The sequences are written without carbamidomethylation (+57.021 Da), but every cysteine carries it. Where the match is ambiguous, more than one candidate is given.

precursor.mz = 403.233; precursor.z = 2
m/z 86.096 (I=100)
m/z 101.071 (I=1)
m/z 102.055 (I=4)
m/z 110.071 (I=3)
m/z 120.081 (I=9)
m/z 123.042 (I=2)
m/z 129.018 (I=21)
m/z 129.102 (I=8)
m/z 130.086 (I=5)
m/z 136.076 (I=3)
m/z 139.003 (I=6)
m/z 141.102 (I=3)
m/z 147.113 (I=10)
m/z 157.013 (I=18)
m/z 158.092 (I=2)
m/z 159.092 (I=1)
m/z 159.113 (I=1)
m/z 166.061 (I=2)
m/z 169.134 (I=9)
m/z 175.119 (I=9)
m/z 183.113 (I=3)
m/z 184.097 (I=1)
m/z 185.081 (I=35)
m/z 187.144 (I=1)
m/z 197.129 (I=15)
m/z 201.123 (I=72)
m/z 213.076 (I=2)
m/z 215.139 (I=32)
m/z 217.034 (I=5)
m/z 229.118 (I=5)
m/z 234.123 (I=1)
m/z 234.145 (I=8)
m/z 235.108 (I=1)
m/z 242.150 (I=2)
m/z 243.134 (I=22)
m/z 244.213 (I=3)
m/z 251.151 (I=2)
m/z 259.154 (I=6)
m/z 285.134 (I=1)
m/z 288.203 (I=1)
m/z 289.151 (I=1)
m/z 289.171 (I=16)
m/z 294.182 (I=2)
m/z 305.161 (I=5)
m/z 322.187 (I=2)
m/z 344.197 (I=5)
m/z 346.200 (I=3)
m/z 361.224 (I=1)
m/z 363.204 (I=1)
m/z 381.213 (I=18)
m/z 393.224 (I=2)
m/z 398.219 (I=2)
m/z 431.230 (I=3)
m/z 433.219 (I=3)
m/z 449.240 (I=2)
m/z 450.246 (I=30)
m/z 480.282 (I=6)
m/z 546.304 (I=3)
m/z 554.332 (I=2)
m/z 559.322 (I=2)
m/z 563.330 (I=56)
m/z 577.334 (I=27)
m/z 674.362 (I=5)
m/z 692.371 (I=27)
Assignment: IEIGAFR
Certainty: confident
Molecular formula: C37H60N10O10 | Share of listed intensity explained: 47% | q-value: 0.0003 | Protein: MPN domain-containing protein (EHI_050500, C4LTS3) | Protein's organism: Entamoeba histolytica | Observed mass: 804.451 Da | Order taken from the database: none
Marked peaks: 86.10 Imm-L/I; 563.33 y5; 215.14 a2; 450.25 y4; 692.37 y6; 243.13 b2; 175.12 y1; 120.08 Imm-F; 305.16 y2-17; 674.36 y6-18; 102.06 Imm-E; 433.22 y4-17; 546.30 y5-17; 322.19 y2; 158.09 y1-17; 393.22 y3; 242.15 int IGA

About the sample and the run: Sampled organism(s): Entamoeba histolytica HM-1:IMSS. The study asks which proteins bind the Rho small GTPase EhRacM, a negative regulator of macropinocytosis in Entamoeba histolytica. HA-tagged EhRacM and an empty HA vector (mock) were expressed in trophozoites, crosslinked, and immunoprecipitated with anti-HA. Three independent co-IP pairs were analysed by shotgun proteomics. Recorded for this sample: strain: HM-1:IMSS; material: trophozoites; genotype: HA-EhRacM overexpression; treatment: DSP crosslinking; medium: BIS medium; extract: anti-HA co-immunoprecipitation eluate. Digest: trypsin. Acquisition was done on Orbitrap Fusion Lumos.